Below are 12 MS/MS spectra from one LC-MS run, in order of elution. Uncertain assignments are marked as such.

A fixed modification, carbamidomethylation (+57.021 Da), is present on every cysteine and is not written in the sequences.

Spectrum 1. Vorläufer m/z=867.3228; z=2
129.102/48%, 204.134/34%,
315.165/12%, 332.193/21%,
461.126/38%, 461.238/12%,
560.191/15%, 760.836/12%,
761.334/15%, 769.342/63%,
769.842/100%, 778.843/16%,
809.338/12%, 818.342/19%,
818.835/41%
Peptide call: S(+79.97)KEESHEQS(+79.97)AEQGK - tentative / SKEES(+79.97)HEQS(+79.97)AEQGK - speculative / S(+79.97)KEES(+79.97)HEQSAEQGK - speculative
Fragment annotation, taking the likeliest candidate:
- 204.134: y2
- 332.193: y3
- 461.238: y4
- 129.102: y1-H2O
- 315.165: y3-NH3
- 809.338: b7-H3PO4
- 818.342: parent-H3PO4^2

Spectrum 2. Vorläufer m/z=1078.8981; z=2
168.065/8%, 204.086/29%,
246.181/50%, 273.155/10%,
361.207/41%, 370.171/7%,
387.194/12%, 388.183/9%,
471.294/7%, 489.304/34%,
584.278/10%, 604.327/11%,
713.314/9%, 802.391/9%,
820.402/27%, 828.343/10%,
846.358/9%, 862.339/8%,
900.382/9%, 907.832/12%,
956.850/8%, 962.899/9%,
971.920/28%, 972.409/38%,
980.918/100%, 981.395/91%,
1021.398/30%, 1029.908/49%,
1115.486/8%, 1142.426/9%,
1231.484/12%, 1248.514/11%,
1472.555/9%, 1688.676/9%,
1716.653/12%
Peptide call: SGKNS(+79.97)QEDS(+79.97)EDSEDKDVK - good / SGKNS(+79.97)QEDSEDS(+79.97)EDKDVK - speculative
Theoretical neutral mass: 2155.7832 Da
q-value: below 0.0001
Residues the ladder does not order: S1-K3, S5-D8, S9-D11, S12-E13, V17-K18
Fragment annotation, taking the likeliest candidate:
- 246.181: y2
- 361.207: y3
- 489.304: y4
- 604.327: y5
- 820.402: y7
- 1231.484: y10
- 273.155: b3
- 387.194: b4
- 471.294: y4-H2O
- 802.391: y7-H2O
- 1248.514: y11-H3PO4
- 370.171: b4-NH3
- 584.278: b6-H3PO4
- 713.314: b7-H3PO4
- 828.343: b8-H3PO4
- 956.850: b17-H3PO4^2
- 1029.908: parent-H3PO4^2

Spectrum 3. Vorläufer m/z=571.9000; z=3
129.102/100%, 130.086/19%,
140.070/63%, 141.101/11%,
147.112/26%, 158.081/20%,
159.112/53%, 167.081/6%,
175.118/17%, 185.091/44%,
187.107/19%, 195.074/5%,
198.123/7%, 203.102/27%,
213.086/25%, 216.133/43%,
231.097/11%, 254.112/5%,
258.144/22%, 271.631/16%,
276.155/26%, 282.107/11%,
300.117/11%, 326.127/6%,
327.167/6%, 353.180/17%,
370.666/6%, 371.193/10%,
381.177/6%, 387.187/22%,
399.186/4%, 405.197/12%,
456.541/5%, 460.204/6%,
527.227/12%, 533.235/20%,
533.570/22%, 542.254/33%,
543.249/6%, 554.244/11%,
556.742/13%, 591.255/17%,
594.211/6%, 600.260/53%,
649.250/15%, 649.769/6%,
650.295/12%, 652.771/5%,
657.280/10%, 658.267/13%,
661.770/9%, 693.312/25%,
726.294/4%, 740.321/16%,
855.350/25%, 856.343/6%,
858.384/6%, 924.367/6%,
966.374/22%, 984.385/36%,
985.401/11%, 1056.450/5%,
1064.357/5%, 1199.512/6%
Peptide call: ETSVSKEDT(+79.97)DHEEK - firm
Theoretical neutral mass: 1712.6778 Da
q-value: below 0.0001
Residues the ladder does not order: E1-T2, S3-V4, S5-T9
Fragment annotation:
- 147.112: y1
- 276.155: y2
- 405.197: y3
- 203.102: y3^2
- 542.254: y4
- 271.631: y4^2
- 657.280: y5
- 649.250: y10^2
- 231.097: b2
- 129.102: y1-H2O
- 130.086: y1-NH3
- 258.144: y2-H2O
- 387.187: y3-H2O
- 740.321: y6-H3PO4
- 370.666: y6-H3PO4^2
- 855.350: y7-H3PO4
- 984.385: y8-H3PO4
- 1064.357: y8-H2O
- 556.742: y9-H3PO4^2
- 1199.512: y10-H3PO4
- 600.260: y10-H3PO4^2
- 693.312: y12-H3PO4^2
- 213.086: b2-H2O
- 300.117: b3-H2O
- 399.186: b4-H2O
- 858.384: b8-H2O
- 159.112: SV-CO internal
- 187.107: SV internal
- 198.123: SK-H2O internal
- 216.133: SK internal
- 460.204: SKED internal

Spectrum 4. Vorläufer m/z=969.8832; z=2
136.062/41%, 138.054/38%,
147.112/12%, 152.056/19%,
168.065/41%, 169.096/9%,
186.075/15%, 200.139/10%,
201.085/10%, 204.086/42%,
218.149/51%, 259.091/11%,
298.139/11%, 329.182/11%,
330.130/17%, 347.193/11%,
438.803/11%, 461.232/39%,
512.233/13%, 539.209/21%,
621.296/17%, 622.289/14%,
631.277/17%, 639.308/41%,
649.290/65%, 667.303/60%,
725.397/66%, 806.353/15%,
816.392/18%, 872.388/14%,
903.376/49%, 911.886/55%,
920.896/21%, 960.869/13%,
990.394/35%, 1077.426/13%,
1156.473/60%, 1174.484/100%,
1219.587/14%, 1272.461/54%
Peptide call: EAELSHPSS(+79.97)DSEENEAK - fair / EAELSHPS(+79.97)SDSEENEAK - speculative / EAELSHPSSDS(+79.97)EENEAK - speculative
Fragment annotation, taking the likeliest candidate:
- 147.112: y1
- 218.149: y2
- 347.193: y3
- 461.232: y4
- 806.353: y7
- 1272.461: y11
- 201.085: b2
- 330.130: b3
- 667.303: b6
- 200.139: y2-H2O
- 329.182: y3-H2O
- 903.376: y8-H2O
- 990.394: y9-H3PO4
- 1077.426: y10-H3PO4
- 1174.484: y11-H3PO4
- 512.233: b5-H2O
- 649.290: b6-H2O
- 639.308: a6
- 920.896: parent-H3PO4^2
- 960.869: parent-H2O^2
- 259.091: EE internal

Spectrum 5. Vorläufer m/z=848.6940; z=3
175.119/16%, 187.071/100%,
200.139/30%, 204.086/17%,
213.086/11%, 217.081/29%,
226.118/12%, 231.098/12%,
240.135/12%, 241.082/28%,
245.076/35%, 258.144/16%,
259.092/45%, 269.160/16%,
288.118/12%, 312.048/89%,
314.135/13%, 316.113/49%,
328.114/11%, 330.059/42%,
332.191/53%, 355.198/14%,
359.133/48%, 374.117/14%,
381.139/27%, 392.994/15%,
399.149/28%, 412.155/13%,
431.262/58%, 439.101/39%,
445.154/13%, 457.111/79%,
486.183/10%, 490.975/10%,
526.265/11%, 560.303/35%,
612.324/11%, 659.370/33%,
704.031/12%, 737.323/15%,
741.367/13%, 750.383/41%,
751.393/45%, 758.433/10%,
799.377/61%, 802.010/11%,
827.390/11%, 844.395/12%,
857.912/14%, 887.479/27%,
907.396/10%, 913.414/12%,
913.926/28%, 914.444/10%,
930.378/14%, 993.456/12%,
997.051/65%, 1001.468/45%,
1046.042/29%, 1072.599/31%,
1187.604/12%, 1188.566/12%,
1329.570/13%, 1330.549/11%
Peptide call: ADEESAEDTQS(+79.97)NDGKEVVEVGQK - fair / ADEESAEDT(+79.97)QSNDGKEVVEVGQK - speculative
Fragment annotation, taking the likeliest candidate:
- 332.191: y3
- 431.262: y4
- 560.303: y5
- 659.370: y6
- 758.433: y7
- 887.479: y8
- 1072.599: y10
- 187.071: b2
- 316.113: b3
- 445.154: b4
- 258.144: y2-NH3
- 857.912: y16-H3PO4^2
- 1001.468: y19-H3PO4^2
- 288.118: a3
- 374.117: DEE internal

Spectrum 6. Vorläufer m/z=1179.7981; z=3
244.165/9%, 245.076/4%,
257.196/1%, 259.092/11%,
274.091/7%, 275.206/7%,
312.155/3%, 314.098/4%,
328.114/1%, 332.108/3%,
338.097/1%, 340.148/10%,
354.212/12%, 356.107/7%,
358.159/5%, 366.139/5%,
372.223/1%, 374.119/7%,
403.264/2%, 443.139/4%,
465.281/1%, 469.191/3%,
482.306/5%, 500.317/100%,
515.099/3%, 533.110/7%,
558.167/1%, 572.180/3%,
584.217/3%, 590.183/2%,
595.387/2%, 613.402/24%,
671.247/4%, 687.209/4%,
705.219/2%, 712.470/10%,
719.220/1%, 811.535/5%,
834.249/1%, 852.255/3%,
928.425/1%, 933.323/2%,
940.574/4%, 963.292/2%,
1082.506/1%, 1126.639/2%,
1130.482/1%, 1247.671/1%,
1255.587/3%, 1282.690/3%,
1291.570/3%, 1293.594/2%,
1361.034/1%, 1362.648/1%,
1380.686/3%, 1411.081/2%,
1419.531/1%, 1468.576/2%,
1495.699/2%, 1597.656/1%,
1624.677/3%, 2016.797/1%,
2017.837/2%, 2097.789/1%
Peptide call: EVEEDSEDEEM(+15.99)SEDEEDDSS(+79.97)GEEVVIPQKK - tentative / EVEEDSEDEEM(+15.99)SEDEEDDS(+79.97)SGEEVVIPQKK - tentative
Fragment annotation, taking the likeliest candidate:
- 275.206: y2
- 403.264: y3
- 500.317: y4
- 613.402: y5
- 712.470: y6
- 811.535: y7
- 940.574: y8
- 1126.639: y10
- 1380.686: y12
- 1495.699: y13
- 1468.576: y25^2
- 358.159: b3
- 933.323: b8
- 257.196: y2-H2O
- 482.306: y4-H2O
- 1282.690: y12-H3PO4
- 1362.648: y12-H2O
- 340.148: b3-H2O
- 469.191: b4-H2O
- 584.217: b5-H2O
- 671.247: b6-H2O
- 245.076: ED internal
- 259.092: EE internal
- 314.098: EDS-H2O internal
- 332.108: EDS internal
- 354.212: PQK internal
- 356.107: EED-H2O internal
- 374.119: EED internal

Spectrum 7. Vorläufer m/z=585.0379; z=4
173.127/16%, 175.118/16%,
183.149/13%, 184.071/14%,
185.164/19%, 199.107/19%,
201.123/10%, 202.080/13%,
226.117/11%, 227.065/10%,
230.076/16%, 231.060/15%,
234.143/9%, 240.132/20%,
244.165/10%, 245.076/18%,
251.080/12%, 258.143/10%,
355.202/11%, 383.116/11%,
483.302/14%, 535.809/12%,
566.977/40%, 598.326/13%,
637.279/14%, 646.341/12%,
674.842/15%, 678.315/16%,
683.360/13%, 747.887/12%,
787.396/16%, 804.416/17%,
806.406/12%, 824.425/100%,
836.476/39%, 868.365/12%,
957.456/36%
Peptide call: NDEDQKIEQDGIKPEDKAHK - good
Theoretical neutral mass: 2336.1244 Da
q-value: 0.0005
Residues the ladder does not order: N1-D2, E3-K6, Q9-K13, P14-E15, A18-K20
Fragment annotation:
- 355.202: y3
- 483.302: y4
- 598.326: y5
- 824.425: y7
- 683.360: y12^2
- 747.887: y13^2
- 804.416: y14^2
- 230.076: b2
- 806.406: y7-H2O
- 674.842: y12-NH3^2
- 202.080: a2
- 678.315: PEDKAH internal

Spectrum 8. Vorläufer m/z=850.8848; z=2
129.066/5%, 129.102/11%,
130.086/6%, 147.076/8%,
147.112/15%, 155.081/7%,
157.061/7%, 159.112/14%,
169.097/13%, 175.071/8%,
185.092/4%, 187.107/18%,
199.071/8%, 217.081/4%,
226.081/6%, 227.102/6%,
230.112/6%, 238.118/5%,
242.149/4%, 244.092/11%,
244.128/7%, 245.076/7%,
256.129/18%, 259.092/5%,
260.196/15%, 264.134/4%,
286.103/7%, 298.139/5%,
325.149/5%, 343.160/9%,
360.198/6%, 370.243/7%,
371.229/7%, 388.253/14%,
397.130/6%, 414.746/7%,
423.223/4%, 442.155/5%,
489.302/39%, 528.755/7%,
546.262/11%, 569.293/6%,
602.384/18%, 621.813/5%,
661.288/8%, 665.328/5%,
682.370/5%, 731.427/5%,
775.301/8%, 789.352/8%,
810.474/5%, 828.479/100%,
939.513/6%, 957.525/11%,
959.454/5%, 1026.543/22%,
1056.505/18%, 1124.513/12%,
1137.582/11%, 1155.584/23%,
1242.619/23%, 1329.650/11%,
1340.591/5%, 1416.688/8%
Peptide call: VSSSSES(+79.97)EPELTQLK - firm
Theoretical neutral mass: 1699.7553 Da
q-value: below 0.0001
Residues the ladder does not order: V1-S2, S5-E6
Fragment annotation:
- 147.112: y1
- 260.196: y2
- 388.253: y3
- 489.302: y4
- 602.384: y5
- 731.427: y6
- 828.479: y7
- 414.746: y7^2
- 957.525: y8
- 1124.513: y9
- 1340.591: y11
- 187.107: b2
- 129.102: y1-H2O
- 130.086: y1-NH3
- 370.243: y3-H2O
- 371.229: y3-NH3
- 810.474: y7-H2O
- 939.513: y8-H2O
- 1026.543: y9-H3PO4
- 1155.584: y10-H3PO4
- 1242.619: y11-H3PO4
- 621.813: y11-H3PO4^2
- 1329.650: y12-H3PO4
- 665.328: y12-H3PO4^2
- 1416.688: y13-H3PO4
- 169.097: b2-H2O
- 256.129: b3-H2O
- 343.160: b4-H2O
- 775.301: b8-H3PO4
- 159.112: a2
- 147.076: SS-CO internal
- 157.061: SS-H2O internal
- 175.071: SS internal
- 199.071: SE-H2O internal
- 217.081: SE internal
- 227.102: EP internal
- 230.112: TQ internal
- 242.149: QL internal
- 569.293: PELTQ internal

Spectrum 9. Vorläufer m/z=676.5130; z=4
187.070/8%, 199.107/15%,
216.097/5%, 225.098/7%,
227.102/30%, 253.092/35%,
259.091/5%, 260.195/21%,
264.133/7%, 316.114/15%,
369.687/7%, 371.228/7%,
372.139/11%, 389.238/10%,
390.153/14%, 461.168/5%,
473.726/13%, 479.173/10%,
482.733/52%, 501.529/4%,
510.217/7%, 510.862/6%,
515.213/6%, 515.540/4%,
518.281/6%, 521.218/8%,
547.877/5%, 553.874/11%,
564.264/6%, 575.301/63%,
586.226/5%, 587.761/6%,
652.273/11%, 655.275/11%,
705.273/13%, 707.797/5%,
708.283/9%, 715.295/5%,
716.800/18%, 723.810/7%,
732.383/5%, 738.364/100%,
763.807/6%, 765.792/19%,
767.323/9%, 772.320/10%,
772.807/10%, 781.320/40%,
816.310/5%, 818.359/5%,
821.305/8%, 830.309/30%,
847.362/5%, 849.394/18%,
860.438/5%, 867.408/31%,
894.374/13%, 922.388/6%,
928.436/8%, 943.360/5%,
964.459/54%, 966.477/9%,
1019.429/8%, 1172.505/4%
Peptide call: DHHS(+79.97)THYRAS(+79.97)EEEPEYGEEIK - speculative / DHHSTHY(+79.97)RAS(+79.97)EEEPEYGEEIK - speculative / DHHST(+79.97)HYRAS(+79.97)EEEPEYGEEIK - speculative / DHHS(+79.97)THY(+79.97)RASEEEPEYGEEIK - speculative
Fragment annotation, taking the likeliest candidate:
- 260.195: y2
- 389.238: y3
- 518.281: y4
- 575.301: y5
- 738.364: y6
- 369.687: y6^2
- 867.408: y7
- 964.459: y8
- 482.733: y8^2
- 253.092: b2
- 390.153: b3
- 371.228: y3-H2O
- 849.394: y7-H2O
- 473.726: y8-H2O^2
- 821.305: b13-H3PO4^2
- 225.098: a2
- 187.070: GE internal
- 199.107: EP-CO internal
- 227.102: EP internal
- 259.091: EE internal
- 316.114: GEE internal
- 479.173: EYGE internal
- 705.273: PEYGEE internal

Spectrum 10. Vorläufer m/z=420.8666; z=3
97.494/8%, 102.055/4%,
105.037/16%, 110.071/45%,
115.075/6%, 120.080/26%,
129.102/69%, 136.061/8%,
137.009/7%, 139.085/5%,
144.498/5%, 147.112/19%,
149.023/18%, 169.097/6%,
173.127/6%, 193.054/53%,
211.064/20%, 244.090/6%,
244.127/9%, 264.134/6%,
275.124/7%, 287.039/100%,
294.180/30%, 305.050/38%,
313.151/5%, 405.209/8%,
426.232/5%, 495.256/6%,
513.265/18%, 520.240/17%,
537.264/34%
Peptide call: KDS(+79.97)LSINEFK - fair / KDSLS(+79.97)INEFK - speculative
Fragment annotation, taking the likeliest candidate:
- 147.112: y1
- 294.180: y2
- 537.264: y4
- 244.127: b2
- 129.102: y1-H2O
- 405.209: y3-H2O
- 520.240: y4-NH3
- 313.151: b3-H3PO4
- 426.232: b4-H3PO4
- 513.265: b5-H3PO4
- 102.055: E immonium
- 120.080: F immonium

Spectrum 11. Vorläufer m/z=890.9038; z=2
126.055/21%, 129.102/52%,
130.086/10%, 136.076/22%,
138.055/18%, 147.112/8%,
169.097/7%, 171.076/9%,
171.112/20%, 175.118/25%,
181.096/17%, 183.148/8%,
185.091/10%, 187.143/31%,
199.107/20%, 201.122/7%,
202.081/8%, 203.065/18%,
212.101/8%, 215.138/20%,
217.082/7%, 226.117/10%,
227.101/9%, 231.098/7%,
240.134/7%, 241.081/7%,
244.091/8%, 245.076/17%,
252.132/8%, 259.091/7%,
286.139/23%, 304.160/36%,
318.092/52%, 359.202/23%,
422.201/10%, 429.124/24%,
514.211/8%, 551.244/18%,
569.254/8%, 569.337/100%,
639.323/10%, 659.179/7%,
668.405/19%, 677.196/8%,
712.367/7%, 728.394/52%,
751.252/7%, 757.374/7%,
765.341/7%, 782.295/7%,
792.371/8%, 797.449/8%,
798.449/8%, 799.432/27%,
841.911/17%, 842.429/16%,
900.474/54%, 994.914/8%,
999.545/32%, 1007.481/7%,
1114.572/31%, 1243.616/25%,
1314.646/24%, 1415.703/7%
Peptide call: S(+79.97)TPTAEDVTAPLVDER - tentative / ST(+79.97)PTAEDVTAPLVDER - tentative
Fragment annotation, taking the likeliest candidate:
- 175.118: y1
- 304.160: y2
- 728.394: y6
- 799.432: y7
- 900.474: y8
- 999.545: y9
- 1114.572: y10
- 1243.616: y11
- 1314.646: y12
- 1415.703: y13
- 171.076: b2-H3PO4
- 569.254: b6-H3PO4
- 841.911: parent-H3PO4^2
- 514.211: PTAED internal

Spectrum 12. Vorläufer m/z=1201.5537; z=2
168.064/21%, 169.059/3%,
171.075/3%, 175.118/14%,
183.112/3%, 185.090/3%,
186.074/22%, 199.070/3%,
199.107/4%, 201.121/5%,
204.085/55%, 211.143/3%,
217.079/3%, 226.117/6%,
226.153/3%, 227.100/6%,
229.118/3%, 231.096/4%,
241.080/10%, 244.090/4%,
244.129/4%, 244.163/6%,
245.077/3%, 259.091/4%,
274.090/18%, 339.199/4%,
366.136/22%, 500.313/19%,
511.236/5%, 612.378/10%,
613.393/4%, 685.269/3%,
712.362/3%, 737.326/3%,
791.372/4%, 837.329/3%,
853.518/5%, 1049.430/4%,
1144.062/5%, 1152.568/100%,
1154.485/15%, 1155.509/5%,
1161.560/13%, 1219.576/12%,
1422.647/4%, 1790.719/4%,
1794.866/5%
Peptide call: (-17.03)-QGWRPSSQEDS(+79.97)VEAGLPLQVR - good
Theoretical neutral mass: 2401.1064 Da
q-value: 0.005
Residues the ladder does not order: Q1-G2, W3-R4, P5-D10, S11-E13, A14-L16, P17-V20
Fragment annotation:
- 175.118: y1
- 612.378: y5
- 853.518: y8
- 169.059: b2
- 511.236: b4
- 1154.485: b10
- 1790.719: b16
- 1152.568: parent-H3PO4^2
- 339.199: PLQ internal

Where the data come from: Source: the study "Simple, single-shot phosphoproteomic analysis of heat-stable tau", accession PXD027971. Species in the dataset: Macaca mulatta and Rattus norvegicus. Protease: trypsin. Spectrometer: Q Exactive.